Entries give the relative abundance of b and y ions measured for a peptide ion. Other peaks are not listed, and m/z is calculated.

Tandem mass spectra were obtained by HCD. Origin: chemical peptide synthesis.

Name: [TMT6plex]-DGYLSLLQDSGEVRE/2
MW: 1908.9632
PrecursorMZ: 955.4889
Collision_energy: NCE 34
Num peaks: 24
304.162 7 y2
345.197 49 b1
402.219 22 b2
403.230 54 y3
532.273 2 y4
565.282 47 b3
589.294 5 y5
676.326 100 y6
678.366 34 b4
765.398 34 b5
791.353 10 y7
878.482 29 b6
881.962 7 b14(2+)
919.412 10 y8
991.566 22 b7
1032.496 12 y9
1119.625 5 b8
1145.580 7 y10
1232.612 15 y11
1234.652 24 b9
1345.696 8 y12
1507.748 5 b12
1508.759 7 y13
1565.781 12 y14

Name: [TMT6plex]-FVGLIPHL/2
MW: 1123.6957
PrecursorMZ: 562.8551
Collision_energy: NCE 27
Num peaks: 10
269.161 12 y2
366.214 100 y3
377.239 2 b1
476.307 2 b2
479.298 2 y4
497.308 43 b7(2+)
533.328 3 b3
646.413 29 b4
759.497 92 b5
856.549 1 b6

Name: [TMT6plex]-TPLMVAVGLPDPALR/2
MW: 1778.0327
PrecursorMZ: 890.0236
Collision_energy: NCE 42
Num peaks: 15
175.119 18 y1
288.203 2 y2
331.218 21 b1
456.293 100 y4
541.355 8 b3
668.373 2 y6
672.395 10 b4
771.464 6 b5
838.478 2 y8
842.501 5 b6
941.569 1 b7
998.591 2 b8
1008.584 2 y10
1107.652 1 y11
1448.829 2 y14

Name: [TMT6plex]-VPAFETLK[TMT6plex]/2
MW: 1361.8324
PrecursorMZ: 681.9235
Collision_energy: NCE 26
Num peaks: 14
329.239 100 b1
376.276 7 y1
489.360 3 y2
497.328 2 b3
517.808 16 y7(2+)
590.407 7 y3
644.397 2 b4
719.450 4 y4
773.440 4 b5
866.518 4 y5
874.487 2 b6
937.556 2 y6
987.571 2 b7
1034.608 95 y7

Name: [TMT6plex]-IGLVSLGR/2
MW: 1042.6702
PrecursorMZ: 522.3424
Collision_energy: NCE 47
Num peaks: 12
175.119 100 y1
232.140 18 y2
343.254 24 b1
345.224 15 y3
400.276 67 b2
432.257 17 y4
513.360 81 b3
531.325 9 y5
612.428 36 b4
644.409 4 y6
699.460 27 b5
701.430 26 y7

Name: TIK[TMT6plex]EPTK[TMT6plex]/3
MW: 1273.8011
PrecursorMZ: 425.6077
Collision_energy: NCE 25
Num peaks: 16
215.139 21 b2
239.165 4 y2(2+)
286.702 30 b3(2+)
287.692 49 y3(2+)
351.223 12 b4(2+)
352.213 1 y4(2+)
376.276 18 y1
399.750 1 b5(2+)
450.274 1 b6(2+)
477.323 25 y2
530.842 100 y5(2+)
572.397 25 b3
574.376 96 y3
587.384 2 y6(2+)
701.440 27 b4
703.419 9 y4